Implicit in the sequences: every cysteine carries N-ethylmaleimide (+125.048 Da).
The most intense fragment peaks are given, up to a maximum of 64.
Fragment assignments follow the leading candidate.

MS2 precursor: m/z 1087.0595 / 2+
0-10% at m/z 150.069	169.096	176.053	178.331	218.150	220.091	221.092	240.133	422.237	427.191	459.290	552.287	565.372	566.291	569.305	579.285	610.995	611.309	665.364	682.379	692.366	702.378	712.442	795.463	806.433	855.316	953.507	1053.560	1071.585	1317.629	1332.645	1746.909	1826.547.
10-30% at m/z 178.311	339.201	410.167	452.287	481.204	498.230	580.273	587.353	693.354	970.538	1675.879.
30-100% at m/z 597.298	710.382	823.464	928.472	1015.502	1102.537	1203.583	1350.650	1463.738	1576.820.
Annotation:
ion	m/z
y2	218.15
y4	459.29
y5	587.35
y6	702.38
y8	928.47
y9	1015.50
y10	1102.54
y11	1203.58
y12	1350.65
y13	1463.74
y14	1576.82
y15	1675.88
y16	1746.91
b5	427.19
b6	498.23
b7	597.30
b8	710.38
b9	823.46
b10	970.54
b11	1071.59
y12-H2O	1332.65
b5-NH3	410.17
b6-NH3	481.20
b7-H2O	579.29
b7-NH3	580.27
b8-H2O	692.37
b8-NH3	693.35
b9-NH3	806.43
b10-NH3	953.51
b11-H2O	1053.56
a7	569.31
internal PA	169.10
internal PAA	240.13
internal PAAV	339.20
internal PAAVL	452.29
internal PAAVLI	565.37
ID: SGNPAAVLIFTSSPEDQQLAK 99%
Theoretical neutral mass: 2172.1063 Da
Precursor mass error: -0.8 ppm
Share of listed intensity explained: 89%
Backbone bonds with an ion: 13 of 20
Peptide ends: one end was not made by the enzyme

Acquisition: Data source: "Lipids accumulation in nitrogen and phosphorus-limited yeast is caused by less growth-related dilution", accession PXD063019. Species listed for the study: Yarrowia lipolytica and Rhodotorula toruloides. Recorded for this sample: strain: IFO0880; material: cells; method: label-free data-dependent acquisition, Orbitrap Fusion Lumos. The proteins underwent trypsin digestion. Fragment ions were generated by HCD.